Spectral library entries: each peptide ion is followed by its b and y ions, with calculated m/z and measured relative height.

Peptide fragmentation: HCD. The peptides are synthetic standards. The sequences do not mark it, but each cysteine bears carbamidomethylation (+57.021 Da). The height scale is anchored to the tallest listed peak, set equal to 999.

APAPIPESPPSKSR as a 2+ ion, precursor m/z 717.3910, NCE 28
169.0972, 139 <b2+>;
175.1190, 13 <y1+>;
240.1343, 110 <b3+>;
262.1510, 11 <y2+>;
337.1870, 79 <b4+>;
379.7114, 9 <y7++>;
390.2459, 6 <y3+>;
450.2711, 293 <b5+>;
492.7591, 691 <y9++>;
549.3011, 30 <y10++>;
574.3307, 13 <y5+>;
597.8275, 498 <y11++>;
633.3461, 146 <y12++>;
671.3835, 122 <y6+>;
676.3665, 27 <b7+>;
681.8724, 134 <y13++>;
758.4155, 109 <y7+>;
763.3985, 31 <b8+>;
887.4581, 35 <y8+>;
984.5109, 999 <y9+>;
1097.5950, 48 <y10+>;
1194.6477, 171 <y11+>;
1265.6848, 94 <y12+>

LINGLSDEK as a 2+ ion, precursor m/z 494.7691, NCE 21
147.1128, 22 <y1+>;
227.1754, 408 <b2+>;
276.1554, 31 <y2+>;
341.2183, 65 <b3+>;
381.6851, 41 <y7++>;
391.1823, 19 <y3+>;
398.2398, 28 <b4+>;
438.2271, 26 <y8++>;
478.2144, 78 <y4+>;
511.3239, 19 <b5+>;
591.2985, 38 <y5+>;
648.3199, 157 <y6+>;
713.3828, 12 <b7+>;
762.3629, 999 <y7+>;
842.4254, 16 <b8+>;
875.4469, 65 <y8+>

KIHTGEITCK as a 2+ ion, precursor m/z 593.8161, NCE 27
147.1128, 549 <y1+>;
242.1863, 534 <b2+>;
473.2266, 64 <y8++>;
520.7633, 62 <b9++>;
945.4459, 409 <y8+>;
1040.5193, 565 <b9+>;
1058.5299, 999 <y9+>

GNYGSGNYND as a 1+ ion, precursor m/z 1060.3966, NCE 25
248.0877, 150 <y2+>;
335.1350, 154 <b3+>;
411.1510, 182 <y3+>;
479.1885, 399 <b5+>;
525.1940, 113 <y4+>;
536.2100, 97 <b6+>;
582.2155, 219 <y5+>;
650.2529, 292 <b7+>;
669.2474, 300 <y6+>;
726.2689, 789 <y7+>;
813.3162, 782 <b8+>;
889.3323, 999 <y8+>;
927.3591, 240 <b9+>

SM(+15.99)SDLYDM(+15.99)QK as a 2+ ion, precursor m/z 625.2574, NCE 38
147.1128, 192 <y1+>;
235.0747, 999 <b2+>;
275.1714, 266 <y2+>;
322.1067, 117 <b3+>;
422.2068, 528 <y3+>;
437.1337, 186 <b4+>;
537.2337, 471 <y4+>;
550.2177, 22 <b5+>;
700.2971, 568 <y5+>;
813.3811, 268 <y6+>;
928.4081, 149 <y7+>;
1015.4401, 342 <y8+>

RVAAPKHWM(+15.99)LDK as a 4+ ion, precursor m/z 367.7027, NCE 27
147.1128, 185 <y1+>;
164.1106, 12 <b3++>;
254.1574, 37 <b7+++>;
256.1768, 259 <b2+>;
262.1397, 111 <y2+>;
316.1838, 22 <b8+++>;
327.2139, 999 <b3+>;
354.6729, 27 <y5++>;
357.5199, 190 <y8+++>;
365.1956, 30 <b9+++>;
375.2238, 115 <y3+>;
380.7325, 123 <b7++>;
398.2510, 326 <b4+>;
402.8903, 19 <b10+++>;
423.2024, 90 <y6++>;
441.2326, 46 <b11+++>;
473.7721, 64 <b8++>;
487.2498, 73 <y7++>;
522.2592, 99 <y4+>;
535.7762, 256 <y8++>;
547.2899, 54 <b9++>;
571.2948, 24 <y9++>;
623.3987, 116 <b6+>;
708.3385, 78 <y5+>;
760.4576, 15 <b7+>;
845.3975, 127 <y6+>;
973.4924, 22 <y7+>

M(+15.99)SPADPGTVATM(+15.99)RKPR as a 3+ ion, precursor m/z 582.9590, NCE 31
175.1190, 17 <y1+>;
235.0747, 189 <b2+>;
272.1717, 11 <y2+>;
332.1275, 6 <b3+>;
400.2667, 7 <y3+>;
403.1646, 8 <b4+>;
438.2476, 5 <y7++>;
487.7818, 7 <y8++>;
518.1915, 13 <b5+>;
538.3057, 12 <y9++>;
566.8164, 21 <y10++>;
615.3428, 999 <y11++>;
672.8563, 147 <y12++>;
708.3748, 120 <y13++>;
756.9012, 570 <y14++>;
800.4172, 54 <y15++>

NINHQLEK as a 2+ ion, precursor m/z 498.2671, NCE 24
147.1128, 242 <y1+>;
228.1343, 357 <b2+>;
276.1554, 184 <y2+>;
384.7036, 209 <y6++>;
441.2456, 230 <y7++>;
479.2361, 92 <b4+>;
517.2980, 104 <y4+>;
654.3569, 252 <y5+>;
720.3787, 226 <b6+>;
768.3999, 999 <y6+>;
849.4213, 408 <b7+>

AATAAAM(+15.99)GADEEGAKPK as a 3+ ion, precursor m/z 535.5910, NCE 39
143.0815, 675 <b2+>;
147.1128, 200 <y1+>;
244.1292, 375 <b3+>;
244.1656, 999 <y2+>;
315.1663, 218 <b4+>;
372.2605, 188 <y3+>;
437.2193, 112 <y8++>;
500.3191, 511 <y5+>;
574.7662, 343 <y11++>;
610.2848, 175 <y12++>;
629.3617, 315 <y6+>;
645.8033, 150 <y13++>;
681.3219, 148 <y14++>;
758.4043, 235 <y7+>;
873.4312, 425 <y8+>;
944.4683, 112 <y9+>;
1001.4898, 696 <y10+>

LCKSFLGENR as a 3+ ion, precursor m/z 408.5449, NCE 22
175.1190, 17 <y1+>;
209.6059, 6 <y3++>;
238.1166, 51 <y4++>;
245.1281, 3 <b4++>;
274.1220, 64 <b2+>;
289.1619, 115 <y2+>;
294.6586, 85 <y5++>;
318.6623, 31 <b5++>;
368.1928, 6 <y6++>;
375.2044, 80 <b6++>;
402.2169, 15 <b3+>;
403.7151, 10 <b7++>;
411.7089, 3 <y7++>;
418.2045, 96 <y3+>;
468.2364, 10 <b8++>;
475.2259, 999 <y4+>;
475.7563, 235 <y8++>;
489.2490, 16 <b4+>;
555.7717, 878 <y9++>;
588.3100, 118 <y5+>;
636.3174, 129 <b5+>;
735.3784, 22 <y6+>;
749.4014, 16 <b6+>;
806.4229, 4 <b7+>;
822.4105, 79 <y7+>

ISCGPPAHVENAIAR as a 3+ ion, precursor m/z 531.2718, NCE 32
175.1190, 67 <y1+>;
201.1234, 170 <b2+>;
246.1561, 39 <y2+>;
359.2401, 26 <y3+>;
361.1540, 8 <b3+>;
410.6922, 6 <b8++>;
418.1755, 9 <b4+>;
430.2773, 25 <y4+>;
455.2487, 103 <y8++>;
460.2263, 32 <b9++>;
490.7672, 22 <y9++>;
539.2936, 181 <y10++>;
544.3202, 91 <y5+>;
587.8200, 999 <y11++>;
616.3307, 786 <y12++>;
673.3628, 196 <y6+>;
683.3181, 5 <b7+>;
696.3461, 493 <y13++>;
739.8621, 820 <y14++>;
772.4312, 196 <y7+>;
909.4901, 170 <y8+>;
980.5272, 73 <y9+>;
1077.5800, 230 <y10+>;
1174.6327, 26 <y11+>;
1231.6542, 25 <y12+>;
1233.5681, 7 <b12+>